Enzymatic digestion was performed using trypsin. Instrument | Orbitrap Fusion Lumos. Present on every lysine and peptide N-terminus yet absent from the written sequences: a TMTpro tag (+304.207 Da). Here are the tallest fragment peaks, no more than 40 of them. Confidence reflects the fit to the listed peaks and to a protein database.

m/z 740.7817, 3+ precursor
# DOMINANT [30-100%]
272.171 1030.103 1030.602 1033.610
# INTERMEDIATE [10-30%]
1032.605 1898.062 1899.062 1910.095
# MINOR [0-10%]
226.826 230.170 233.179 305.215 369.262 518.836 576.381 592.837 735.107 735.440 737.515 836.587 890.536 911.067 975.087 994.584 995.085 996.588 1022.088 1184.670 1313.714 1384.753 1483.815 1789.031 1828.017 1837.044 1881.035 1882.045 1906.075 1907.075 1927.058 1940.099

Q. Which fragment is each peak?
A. y2 = 272.171; y5 = 890.536; y7 = 1184.670; y7²⁺ = 592.837; y8 = 1313.714; y9 = 1384.753; y10 = 1483.815; b1 = 737.515; b1²⁺ = 369.262; b2 = 836.587; b4²⁺ = 518.836; b9²⁺ = 975.087; parent-NH3³⁺ = 735.107; whole tag = 305.215; parent-NH3³⁺ iso1 = 735.440

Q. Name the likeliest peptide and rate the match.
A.
1. KVAEFFGKEPR (prob. 99%)

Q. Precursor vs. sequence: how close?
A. With a calculated m/z of 740.7822, the error comes to -0.7 ppm.

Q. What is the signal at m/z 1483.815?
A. The ion at m/z 1483.815 is y10, corresponding to the last 10 residues (VAEFFGKEPR), charge 1+.

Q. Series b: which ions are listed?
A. b1, b2, b4 and b9.

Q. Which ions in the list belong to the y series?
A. y2, y5, y7, y8, y9 and y10.